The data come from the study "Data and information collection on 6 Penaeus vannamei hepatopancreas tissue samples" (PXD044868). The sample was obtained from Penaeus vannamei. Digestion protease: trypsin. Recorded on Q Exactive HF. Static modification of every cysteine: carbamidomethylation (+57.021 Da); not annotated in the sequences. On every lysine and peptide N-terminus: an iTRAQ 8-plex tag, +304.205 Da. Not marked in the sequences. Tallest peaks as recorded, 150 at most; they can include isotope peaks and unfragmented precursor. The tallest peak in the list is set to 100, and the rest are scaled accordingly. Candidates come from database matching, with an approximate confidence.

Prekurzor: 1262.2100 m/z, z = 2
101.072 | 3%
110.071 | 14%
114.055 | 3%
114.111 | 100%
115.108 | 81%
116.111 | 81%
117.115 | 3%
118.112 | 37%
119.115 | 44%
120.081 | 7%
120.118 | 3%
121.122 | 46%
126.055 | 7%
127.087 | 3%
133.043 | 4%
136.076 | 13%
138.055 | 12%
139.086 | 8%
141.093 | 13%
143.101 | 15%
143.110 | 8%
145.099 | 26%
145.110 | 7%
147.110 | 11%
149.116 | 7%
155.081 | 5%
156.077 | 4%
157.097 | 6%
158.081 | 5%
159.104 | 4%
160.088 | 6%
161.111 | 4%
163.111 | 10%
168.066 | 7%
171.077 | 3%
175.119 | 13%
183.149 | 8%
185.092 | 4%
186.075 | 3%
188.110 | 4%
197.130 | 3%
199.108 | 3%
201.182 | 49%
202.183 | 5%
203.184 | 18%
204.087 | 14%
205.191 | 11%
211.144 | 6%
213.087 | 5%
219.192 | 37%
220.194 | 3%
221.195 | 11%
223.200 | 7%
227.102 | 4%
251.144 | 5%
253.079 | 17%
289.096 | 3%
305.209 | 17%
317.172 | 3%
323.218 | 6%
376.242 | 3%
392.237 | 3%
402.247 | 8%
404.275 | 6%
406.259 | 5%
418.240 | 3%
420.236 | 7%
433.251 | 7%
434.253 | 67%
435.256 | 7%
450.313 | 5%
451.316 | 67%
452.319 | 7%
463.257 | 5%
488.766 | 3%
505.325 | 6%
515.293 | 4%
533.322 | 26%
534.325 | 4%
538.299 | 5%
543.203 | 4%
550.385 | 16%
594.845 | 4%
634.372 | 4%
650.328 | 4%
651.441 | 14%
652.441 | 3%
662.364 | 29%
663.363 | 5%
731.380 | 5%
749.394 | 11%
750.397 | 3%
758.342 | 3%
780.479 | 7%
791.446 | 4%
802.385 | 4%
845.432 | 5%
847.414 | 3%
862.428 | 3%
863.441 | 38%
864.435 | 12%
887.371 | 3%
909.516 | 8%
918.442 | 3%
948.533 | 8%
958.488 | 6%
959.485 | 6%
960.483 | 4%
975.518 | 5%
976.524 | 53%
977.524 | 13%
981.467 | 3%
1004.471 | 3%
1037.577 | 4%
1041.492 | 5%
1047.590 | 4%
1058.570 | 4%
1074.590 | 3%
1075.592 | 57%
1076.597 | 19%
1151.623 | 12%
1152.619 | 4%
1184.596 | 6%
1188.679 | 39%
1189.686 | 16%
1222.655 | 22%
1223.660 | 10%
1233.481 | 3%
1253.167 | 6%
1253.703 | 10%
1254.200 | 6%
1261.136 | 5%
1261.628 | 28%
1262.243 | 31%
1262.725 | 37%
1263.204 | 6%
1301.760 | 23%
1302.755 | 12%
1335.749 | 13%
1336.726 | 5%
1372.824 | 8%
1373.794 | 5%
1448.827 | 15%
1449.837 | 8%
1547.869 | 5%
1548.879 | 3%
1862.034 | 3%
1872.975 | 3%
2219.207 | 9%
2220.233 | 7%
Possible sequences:
1. EVESNLVLIANQEETVK (confidence 99%)
Mods: only the fixed ones | Elemental formula: C96[13C]14H187N27[15N]2O37 | Monoisotopic mass: 2522.4053 Da | Backbone bonds with an ion: 16 of 16 | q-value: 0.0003 | Measured neutral mass: 2522.405 Da | Order not fixed by the main ion series: none
Annotation:
ion	m/z
Imm-Q	101.07
tag reporter	114.11
tag reporter	115.11
tag reporter	116.11
tag reporter	117.12
tag reporter	118.11
tag reporter	119.12
tag reporter	120.12
tag reporter	121.12
a1	406.26
b1	434.25
b1 M+1	435.26
y1	451.32
y1 M+1	452.32
a2	505.33
b2	533.32
b2 M+1	534.33
y2	550.39
a3	634.37
y3	651.44
y3 M+1	652.44
b3	662.36
b3 M+1	663.36
b4-H2O	731.38
b4	749.39
b4 M+1	750.40
y4	780.48
b5-H2O	845.43
b5	863.44
y5	909.52
a6	948.53
b6	976.52
b6 M+1	977.52
y6	1037.58
a7	1047.59
b7-NH3	1058.57
b7	1075.59
b7 M+1	1076.60
y7	1151.62
y7 M+1	1152.62
b8	1188.68
b8 M+1	1189.69
y8	1222.66
y8 M+1	1223.66
prec-NH3++	1253.70
prec-NH3++ M+1	1254.20
b9	1301.76
b9 M+1	1302.76
y9	1335.75
y10	1448.83
y10 M+1	1449.84
y11	1547.87
y11 M+1	1548.88
y14	1862.03
b14	1872.98